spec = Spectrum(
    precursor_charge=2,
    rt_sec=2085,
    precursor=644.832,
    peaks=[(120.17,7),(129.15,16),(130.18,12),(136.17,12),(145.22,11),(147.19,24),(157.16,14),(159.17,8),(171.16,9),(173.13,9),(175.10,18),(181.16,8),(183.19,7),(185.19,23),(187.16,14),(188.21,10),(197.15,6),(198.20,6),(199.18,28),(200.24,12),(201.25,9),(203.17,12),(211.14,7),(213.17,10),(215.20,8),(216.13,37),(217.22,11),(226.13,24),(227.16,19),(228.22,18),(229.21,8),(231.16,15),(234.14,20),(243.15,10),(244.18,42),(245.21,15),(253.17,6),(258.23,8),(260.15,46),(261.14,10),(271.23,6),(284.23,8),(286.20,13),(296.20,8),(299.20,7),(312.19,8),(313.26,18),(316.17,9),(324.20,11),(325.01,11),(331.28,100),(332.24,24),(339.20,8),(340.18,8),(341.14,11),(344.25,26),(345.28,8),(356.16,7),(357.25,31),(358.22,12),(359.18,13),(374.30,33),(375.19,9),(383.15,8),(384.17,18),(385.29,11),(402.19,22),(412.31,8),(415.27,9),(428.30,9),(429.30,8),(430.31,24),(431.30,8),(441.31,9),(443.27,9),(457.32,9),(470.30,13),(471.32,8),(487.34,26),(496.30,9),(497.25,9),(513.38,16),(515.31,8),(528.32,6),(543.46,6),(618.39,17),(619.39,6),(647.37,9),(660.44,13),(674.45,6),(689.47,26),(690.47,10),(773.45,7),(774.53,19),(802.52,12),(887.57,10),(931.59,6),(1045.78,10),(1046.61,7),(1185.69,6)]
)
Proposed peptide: NENELAMLNLK 0.99
Modifications: none; Theoretical neutral mass: 1287.6493 Da; Backbone bonds with an ion: 8 of 10; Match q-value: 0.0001; Protein match: Tetratricopeptide repeat protein 14 homolog isoform X1 (LOC726093, A0A7M7IQK5); Residues: 29-39; Measured neutral mass: 1287.649 Da
Labelled peaks: 129.15 [y1-H2O+], 147.19 [y1+], 216.13 [a2+], 226.13 [b2-H2O+], 244.18 [b2+], 260.15 [y2+], 341.14 [b3-NH3+], 357.25 [y3-NH3+], 358.22 [b3+], 374.30 [y3+], 375.19 [y3+ 13C], 470.30 [b4-NH3+ or y4-NH3+], 487.34 [y4+ or b4+], 618.39 [y5+], 619.39 [y5+ 13C], 689.47 [y6+], 690.47 [y6+ 13C], 802.52 [y7+], 931.59 [y8+], 1045.78 [y9+], 1046.61 [y9+ 13C]

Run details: Sample species: Apis mellifera. The study maps the cell surface proteome (surfaceome) of honey bee hemocytes to catalogue proteins that mediate immune cell interactions. Hemocytes were shaved with trypsin to release surface peptides, which were analysed by shotgun proteomics alongside transcriptomics. Sample conditions: material: hemocytes; extract: cell-surface tryptic shaving peptides. The proteins underwent trypsin digestion. Acquisition: HCD on Orbitrap Exploris 240. Fragment tolerance: 0.5 m/z.